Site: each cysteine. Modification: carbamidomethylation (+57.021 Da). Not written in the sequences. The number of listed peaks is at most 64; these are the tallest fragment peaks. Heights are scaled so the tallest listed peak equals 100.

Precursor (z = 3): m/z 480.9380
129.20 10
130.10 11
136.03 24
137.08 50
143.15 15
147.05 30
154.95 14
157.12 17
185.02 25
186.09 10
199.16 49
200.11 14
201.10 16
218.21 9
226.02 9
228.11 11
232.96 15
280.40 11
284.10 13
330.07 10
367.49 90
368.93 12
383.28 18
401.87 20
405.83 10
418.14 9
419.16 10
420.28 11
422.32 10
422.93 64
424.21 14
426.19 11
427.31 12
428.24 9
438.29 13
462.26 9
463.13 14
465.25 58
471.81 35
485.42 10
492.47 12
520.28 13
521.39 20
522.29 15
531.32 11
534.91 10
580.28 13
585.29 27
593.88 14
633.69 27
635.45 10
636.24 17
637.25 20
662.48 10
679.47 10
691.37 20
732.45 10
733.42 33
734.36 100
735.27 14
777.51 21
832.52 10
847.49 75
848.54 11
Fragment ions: 137.08 y1-18 | 147.05 a2 | 154.95 y1 | 157.12 b2-18 | 226.02 y2 | 424.21 y9(2+) | 465.25 y5 | 492.47 y10(2+) | 580.28 y6 | 585.29 y12(2+) | 679.47 y7 | 691.37 b7 | 847.49 y9 | 848.54 y9 M+1
Best match: SSPSVK(+8)PAVDPAAAK(+8)
Match confidence: almost certain
Modified residues: a heavy SILAC label on K6 and a heavy SILAC label on K15; Monoisotopic mass: 1439.7955 Da; Precursor mass error: -2.3 ppm; Intensity explained: 27%; Bonds covered: 9 of 14; Protein match: Anamorsin (CIAPIN1, Q6FI81); Order taken from the database: S1-P3, S4-V5, P11-A13

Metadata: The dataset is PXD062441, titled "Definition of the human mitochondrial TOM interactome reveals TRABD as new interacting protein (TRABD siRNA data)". Source species: Homo sapiens. The sample: strain: HEK293 Flp-In T-REx; material: whole cell lysate; medium: SILAC DMEM high glucose with 10% dialyzed FBS; time: 72 h after siRNA transfection; silac mix: TRABD siRNA versus non-targeting siRNA. Protein cleavage by trypsin. Instrument: Orbitrap Ascend (fragmentation by HCD). The fragment scans are low resolution (about ±0.5 m/z).